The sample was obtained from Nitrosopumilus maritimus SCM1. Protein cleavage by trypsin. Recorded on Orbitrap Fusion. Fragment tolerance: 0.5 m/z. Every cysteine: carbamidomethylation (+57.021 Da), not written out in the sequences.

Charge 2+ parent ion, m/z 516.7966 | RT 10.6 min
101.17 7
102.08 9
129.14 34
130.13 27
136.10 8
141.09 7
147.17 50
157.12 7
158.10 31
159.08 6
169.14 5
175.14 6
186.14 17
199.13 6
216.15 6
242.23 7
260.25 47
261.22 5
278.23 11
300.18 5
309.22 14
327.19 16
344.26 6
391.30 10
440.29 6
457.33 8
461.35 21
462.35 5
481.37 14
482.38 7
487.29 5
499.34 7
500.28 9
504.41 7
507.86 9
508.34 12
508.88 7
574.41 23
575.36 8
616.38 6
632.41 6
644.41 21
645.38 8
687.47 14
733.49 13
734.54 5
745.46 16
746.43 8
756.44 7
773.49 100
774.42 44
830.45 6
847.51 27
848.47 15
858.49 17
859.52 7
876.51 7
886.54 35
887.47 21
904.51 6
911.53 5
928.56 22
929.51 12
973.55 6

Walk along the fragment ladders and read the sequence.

At charge 2+, a precursor m/z of 516.7966 gives a neutral mass of 1031.579 Da.

y series, read from the C-terminus, beginning at water plus a proton (19.018):
y1 147.17: +128.15 = K/Q
y2 260.25: +113.08 = L/I
y? 876.51: +616.26 = residues not identified by this step
Remainder from the last y ion to MH+: 156.08 = R

Starting from a proton (1.007), the b series reads from the N-terminus:
b? 481.37: +480.36 = residues not identified by this step
b? 644.41: +163.04 = Y
b? 773.49: +129.08 = E
b? 886.54: +113.05 = L/I
From the final b ion to the whole peptide (MH+ minus water): 128.04 = K/Q

From b 481.37, y 876.51 and the neutral mass: 324.29 = residues not identified by this step

So far the sequence reads R[gap 324.29]YEL(K/Q), with masses in place of the unread parts. Leu and Ile weigh the same, so both are written L.

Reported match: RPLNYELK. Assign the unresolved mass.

324.29 = PLN (calculated 324.180)
The whole peptide comes to 1031.576 Da, against 1031.579 measured.

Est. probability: 99%
Peak identities: 129.14 -> a1, 136.10 -> Imm-Y, 147.17 -> y1, 242.23 -> y2-H2O, 260.25 -> y2, 481.37 -> b4, 507.86 -> precursor-H2O++, 616.38 -> a5, 644.41 -> b5, 645.38 -> b5 M+1, 745.46 -> a6, 756.44 -> b6-NH3, 773.49 -> b6, 774.42 -> b6 M+1, 858.49 -> y7-H2O or a7, 876.51 -> y7, 886.54 -> b7, 887.47 -> b7 M+1